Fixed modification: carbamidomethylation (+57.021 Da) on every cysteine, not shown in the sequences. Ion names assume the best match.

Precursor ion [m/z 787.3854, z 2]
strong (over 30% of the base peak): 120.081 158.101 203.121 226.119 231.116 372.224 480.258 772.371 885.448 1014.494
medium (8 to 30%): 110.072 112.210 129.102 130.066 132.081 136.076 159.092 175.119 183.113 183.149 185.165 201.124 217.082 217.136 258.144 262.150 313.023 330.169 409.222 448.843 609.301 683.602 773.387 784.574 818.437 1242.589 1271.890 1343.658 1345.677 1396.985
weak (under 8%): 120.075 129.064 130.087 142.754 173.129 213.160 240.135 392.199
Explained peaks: [(120.081, "imm F"), (136.076, "imm Y"), (173.129, "int. VT-CO"), (175.119, "y(1)"), (183.113, "int. VT-H2O"), (201.124, "int. VT"), (203.121, "a(2)"), (217.082, "int. TD"), (231.116, "b(2)"), (262.150, "y(2)"), (330.169, "int. TDL"), (392.199, "y(3)-NH3"), (409.222, "y(3)"), (480.258, "y(4)"), (609.301, "y(5)"), (772.371, "y(6)"), (885.448, "y(7)"), (1014.494, "y(8)"), (1242.589, "y(10)"), (1343.658, "y(11)")]
Likeliest peptide: MVTDLELYEAFSR
Confidence in the match: almost certain, 99%
Runners-up: none
Calculated monoisotopic mass: 1572.7494 Da | Precursor mass error: +4.4 ppm | Share of listed intensity explained: 55% | Precursor neutral mass: 1572.756 Da | Residues whose order the peaks leave open: M1-V2, D4-L5

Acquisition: The sample derives from Homo sapiens. How were the ions fragmented? By HCD.